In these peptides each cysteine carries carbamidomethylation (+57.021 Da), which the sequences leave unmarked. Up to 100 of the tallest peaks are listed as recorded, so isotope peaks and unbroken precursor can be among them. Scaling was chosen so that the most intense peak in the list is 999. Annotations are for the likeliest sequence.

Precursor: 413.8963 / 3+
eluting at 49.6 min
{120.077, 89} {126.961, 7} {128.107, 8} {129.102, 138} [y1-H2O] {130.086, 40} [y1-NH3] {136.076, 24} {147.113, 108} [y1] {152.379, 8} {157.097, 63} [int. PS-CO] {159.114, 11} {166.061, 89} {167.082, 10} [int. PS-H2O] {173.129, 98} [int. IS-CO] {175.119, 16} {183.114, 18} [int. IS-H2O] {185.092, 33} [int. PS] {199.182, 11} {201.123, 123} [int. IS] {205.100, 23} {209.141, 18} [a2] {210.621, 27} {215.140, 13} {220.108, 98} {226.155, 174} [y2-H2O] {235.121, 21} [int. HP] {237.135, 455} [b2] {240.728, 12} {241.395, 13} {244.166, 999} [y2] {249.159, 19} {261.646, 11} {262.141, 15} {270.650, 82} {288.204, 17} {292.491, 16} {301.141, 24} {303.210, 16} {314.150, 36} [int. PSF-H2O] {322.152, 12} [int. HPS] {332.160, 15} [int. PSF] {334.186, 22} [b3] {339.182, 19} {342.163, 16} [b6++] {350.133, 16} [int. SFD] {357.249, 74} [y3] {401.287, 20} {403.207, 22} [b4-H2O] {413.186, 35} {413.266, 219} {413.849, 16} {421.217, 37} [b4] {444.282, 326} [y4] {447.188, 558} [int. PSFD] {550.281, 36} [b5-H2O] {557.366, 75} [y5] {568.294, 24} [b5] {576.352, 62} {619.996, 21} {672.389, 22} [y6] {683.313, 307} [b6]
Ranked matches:
1) VHPSFDISIPK [99%]
PTMs: none
Formula: C58H90N14O16
Theoretical neutral mass: 1238.6659 Da
Share of listed intensity explained: 79%
Bond coverage: 9 of 10
From protein: Serpentine receptor, putative (PF3D7_1131100, Q8II53)
Order taken from the database: V1-H2

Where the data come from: The analysed material came from Plasmodium falciparum 3D7. The study tests how inhibiting N-myristoyltransferase with IMP-1002 during schizogony affects protein myristoylation in synchronized blood-stage Plasmodium falciparum. Parasites were metabolically labelled with the myristic acid analogue YnMyr for 11 hours (34 to 45 hours post-invasion) in the presence of IMP-1002 or DMSO. Labelled proteins were click-tagged, enriched on neutravidin and quantified label-free, with 3 biological replicates each injected 3 times. The sample: strain: 3D7; material: schizont-stage parasites (saponin-lysed infected erythrocytes); treatment: vehicle (DMSO); time: 11 hours labelling, 34 to 45 hours post-invasion; medium: RPMI 1640 with Albumax II; extract: YnMyr-labelled proteins, neutravidin enriched. Digestion protease: trypsin. The measurements were made on Q Exactive.